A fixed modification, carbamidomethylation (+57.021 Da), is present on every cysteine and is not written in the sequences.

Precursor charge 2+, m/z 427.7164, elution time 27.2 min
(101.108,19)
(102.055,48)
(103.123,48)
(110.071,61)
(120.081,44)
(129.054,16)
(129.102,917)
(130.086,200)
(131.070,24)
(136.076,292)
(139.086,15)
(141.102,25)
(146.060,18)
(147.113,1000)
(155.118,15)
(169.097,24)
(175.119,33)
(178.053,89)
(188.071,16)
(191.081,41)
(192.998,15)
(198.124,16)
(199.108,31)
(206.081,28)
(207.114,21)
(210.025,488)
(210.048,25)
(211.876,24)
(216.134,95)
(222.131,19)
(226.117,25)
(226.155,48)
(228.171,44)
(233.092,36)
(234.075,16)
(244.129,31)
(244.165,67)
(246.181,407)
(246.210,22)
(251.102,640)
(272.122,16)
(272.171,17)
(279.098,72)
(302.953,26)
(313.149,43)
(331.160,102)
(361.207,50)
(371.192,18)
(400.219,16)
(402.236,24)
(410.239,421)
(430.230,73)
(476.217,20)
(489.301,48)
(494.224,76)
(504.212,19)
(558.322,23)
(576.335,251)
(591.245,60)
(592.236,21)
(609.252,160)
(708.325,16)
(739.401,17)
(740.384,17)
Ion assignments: 147.113 -> y_1 | 246.181 -> y_2 | 361.207 -> y_3 | 489.301 -> y_4 | 576.335 -> y_5 | 739.401 -> y_6 | 279.098 -> b_2 | 494.224 -> b_4 | 609.252 -> b_5 | 708.325 -> b_6 | 129.102 -> y_1-H2O | 130.086 -> y_1-NH3 | 228.171 -> y_2-H2O | 558.322 -> y_5-H2O | 476.217 -> b_4-H2O | 591.245 -> b_5-H2O | 251.102 -> a_2 | 198.124 -> int(SK-H2O) | 216.134 -> int(SK) | 244.129 -> int(KD) | 313.149 -> int(SKD-H2O) | 331.160 -> int(SKD) | 430.230 -> int(SKDV) | 101.108 -> imm. K | 136.076 -> imm. Y
Peptide call: DYSKDVK
Probability: 0.99
Elemental formula: C37H59N9O14; Monoisotopic mass: 853.4181 Da; Precursor mass error: +0.1 ppm; Matched intensity: 70%; Backbone bonds with an ion: 6 of 6; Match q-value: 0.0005; Taxon: Homo sapiens; Order not shown by the fragments: none

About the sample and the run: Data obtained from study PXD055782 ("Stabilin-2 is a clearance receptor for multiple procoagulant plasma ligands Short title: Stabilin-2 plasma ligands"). The sample is from Homo sapiens. Sample conditions: material: cultured cells incubated with human plasma; treatment: human plasma and biotin (TurboID proximity labeling); extract: streptavidin pull-down of biotinylated proteins. The proteins underwent trypsin digestion. Instrument = Q Exactive; fragmentation = HCD.